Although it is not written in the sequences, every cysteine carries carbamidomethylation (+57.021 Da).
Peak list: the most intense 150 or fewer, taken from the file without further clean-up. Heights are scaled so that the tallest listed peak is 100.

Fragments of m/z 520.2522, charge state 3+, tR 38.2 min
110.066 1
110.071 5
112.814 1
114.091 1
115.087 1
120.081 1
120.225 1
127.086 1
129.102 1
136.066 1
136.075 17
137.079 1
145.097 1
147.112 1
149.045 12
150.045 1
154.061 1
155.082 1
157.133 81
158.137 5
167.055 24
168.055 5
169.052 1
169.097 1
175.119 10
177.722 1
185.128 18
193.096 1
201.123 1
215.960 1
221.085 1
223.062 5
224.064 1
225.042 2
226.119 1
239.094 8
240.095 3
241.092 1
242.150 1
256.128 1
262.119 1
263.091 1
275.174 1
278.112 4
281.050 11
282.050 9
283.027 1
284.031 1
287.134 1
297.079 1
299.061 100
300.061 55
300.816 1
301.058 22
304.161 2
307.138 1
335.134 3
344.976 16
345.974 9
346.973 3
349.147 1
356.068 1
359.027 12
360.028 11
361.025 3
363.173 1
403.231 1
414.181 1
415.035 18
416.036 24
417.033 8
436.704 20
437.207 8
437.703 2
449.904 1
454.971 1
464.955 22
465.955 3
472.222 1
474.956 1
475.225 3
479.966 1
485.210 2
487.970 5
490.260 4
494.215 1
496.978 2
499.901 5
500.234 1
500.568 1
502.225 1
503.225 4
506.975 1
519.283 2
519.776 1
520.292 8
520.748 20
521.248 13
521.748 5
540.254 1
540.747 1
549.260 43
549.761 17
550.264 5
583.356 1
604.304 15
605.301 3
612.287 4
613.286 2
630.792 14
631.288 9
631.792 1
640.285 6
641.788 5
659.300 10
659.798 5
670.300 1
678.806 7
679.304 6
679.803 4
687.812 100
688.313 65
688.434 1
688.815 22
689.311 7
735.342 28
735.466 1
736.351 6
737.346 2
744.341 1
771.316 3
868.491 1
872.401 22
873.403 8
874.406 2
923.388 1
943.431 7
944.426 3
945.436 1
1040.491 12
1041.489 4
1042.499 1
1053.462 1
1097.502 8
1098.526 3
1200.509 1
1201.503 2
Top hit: AIGGYGPAHMNSVER
Posterior probability: 0.99
Modified residues: none
Elemental formula: C66H103N21O21S
Calculated mass: 1557.7358 Da
Taxon: Homo sapiens
Peak identities:
110.071	H immonium
127.086	internal-GP-CO
136.075	Y immonium
137.079	Y immonium isotope
155.082	internal-GP
157.133	a2
158.137	a2 isotope
169.097	internal-PA
175.119	y1
185.128	b2
226.119	internal-GPA
242.150	b3
278.112	internal-GGY
287.134	y2-NH3
304.161	y2
335.134	internal-GGYG
403.231	y3
436.704	y7++
437.207	y7++ isotope
472.222	y8++
490.260	y4
540.254	y10-H2O++
540.747	y10-NH3++
549.260	y10++
549.761	y10++ isotope
550.264	y10++ 2nd isotope
604.304	y5
630.792	y11++
631.288	y11++ isotope
631.792	y11++ 2nd isotope
659.300	y12++
659.798	y12++ isotope
678.806	y13-H2O++
679.304	y13-H2O++ isotope
679.803	y13-H2O++ 2nd isotope
687.812	y13++
688.313	y13++ isotope
688.815	y13++ 2nd isotope
689.311	y13++ 3rd isotope
735.342	y6
736.351	y6 isotope
872.401	y7
873.403	y7 isotope
874.406	y7 2nd isotope
943.431	y8
944.426	y8 isotope
945.436	y8 2nd isotope
1040.491	y9
1041.489	y9 isotope
1042.499	y9 2nd isotope
1097.502	y10

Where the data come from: The biological material was derived from Homo sapiens. Tandem mass spectra were obtained by HCD.